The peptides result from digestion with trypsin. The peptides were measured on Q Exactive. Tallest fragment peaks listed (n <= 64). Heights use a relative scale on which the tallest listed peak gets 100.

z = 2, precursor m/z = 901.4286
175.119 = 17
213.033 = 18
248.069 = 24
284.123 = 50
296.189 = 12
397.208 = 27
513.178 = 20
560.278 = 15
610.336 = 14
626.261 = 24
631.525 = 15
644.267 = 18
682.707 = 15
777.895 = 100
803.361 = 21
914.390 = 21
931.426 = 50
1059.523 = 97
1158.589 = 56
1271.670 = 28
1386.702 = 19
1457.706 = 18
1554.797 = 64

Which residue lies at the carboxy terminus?
Arginine (R).

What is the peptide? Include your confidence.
{"SC(cam)PADLVKQNEANAER": "almost certain"}

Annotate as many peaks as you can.
175.119 [y1], 248.069 [b2], 284.123 [int(PAD)], 397.208 [int(PADL)], 513.178 [b5-18], 560.278 [y5], 626.261 [b6-18], 644.267 [b6], 777.895 [y14^2+], 803.361 [y7], 914.390 [y8-17], 931.426 [y8], 1059.523 [y9], 1158.589 [y10], 1271.670 [y11], 1386.702 [y12], 1457.706 [y13], 1554.797 [y14]

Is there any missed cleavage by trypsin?
The number of missed sites is 1: after K8.

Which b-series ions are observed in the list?
b2 and b6.